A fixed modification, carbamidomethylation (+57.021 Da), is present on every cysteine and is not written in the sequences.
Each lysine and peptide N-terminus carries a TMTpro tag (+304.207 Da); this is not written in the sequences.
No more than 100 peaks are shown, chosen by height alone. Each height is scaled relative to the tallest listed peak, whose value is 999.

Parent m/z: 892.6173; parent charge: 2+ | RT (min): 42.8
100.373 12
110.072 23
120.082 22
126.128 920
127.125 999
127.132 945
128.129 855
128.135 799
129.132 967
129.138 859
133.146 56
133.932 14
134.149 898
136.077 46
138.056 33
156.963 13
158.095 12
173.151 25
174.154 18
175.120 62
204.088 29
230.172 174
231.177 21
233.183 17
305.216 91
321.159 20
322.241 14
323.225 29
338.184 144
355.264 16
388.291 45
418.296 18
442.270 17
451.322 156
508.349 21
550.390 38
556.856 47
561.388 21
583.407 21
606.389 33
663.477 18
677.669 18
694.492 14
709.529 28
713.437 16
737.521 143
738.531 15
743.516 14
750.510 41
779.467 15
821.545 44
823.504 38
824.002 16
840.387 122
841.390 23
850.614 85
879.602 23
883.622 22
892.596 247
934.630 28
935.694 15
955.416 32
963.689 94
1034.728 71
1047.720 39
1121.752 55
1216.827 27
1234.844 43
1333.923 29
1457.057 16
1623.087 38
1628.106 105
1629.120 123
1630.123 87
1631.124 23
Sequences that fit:
1. KLLASLVK: firm
PTMs: only the fixed ones
Formula: C65[13C]21H153N13[15N]6O19
Calculated mass: 1783.2117 Da
Precursor error: +4.7 ppm
Intensity explained: 81%
Backbone bonds with an ion: 7 of 7
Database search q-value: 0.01
Species: Mus musculus
Observed mass: 1783.220 Da
Labelled peaks: 126.128 reporter ion, 127.125 reporter ion, 127.132 reporter ion, 128.129 reporter ion, 128.135 reporter ion, 129.132 reporter ion, 129.138 reporter ion, 133.146 reporter ion, 134.149 reporter ion, 305.216 intact tag, 451.322 y1, 550.390 y2, 561.388 b5^2, 663.477 y3, 709.529 a1, 737.521 b1, 738.531 b1+i, 750.510 y4, 821.545 y5, 850.614 b2, 883.622 p-H2O^2, 934.630 y6, 935.694 a3, 963.689 b3, 1034.728 b4, 1047.720 y7, 1121.752 b5, 1216.827 b6-H2O, 1234.844 b6, 1333.923 b7

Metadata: The sample material stems from Mus musculus. Conditions of this sample: material: medial prefrontal cortex. Protease for the digest: trypsin. Instrument used: Orbitrap Fusion Lumos.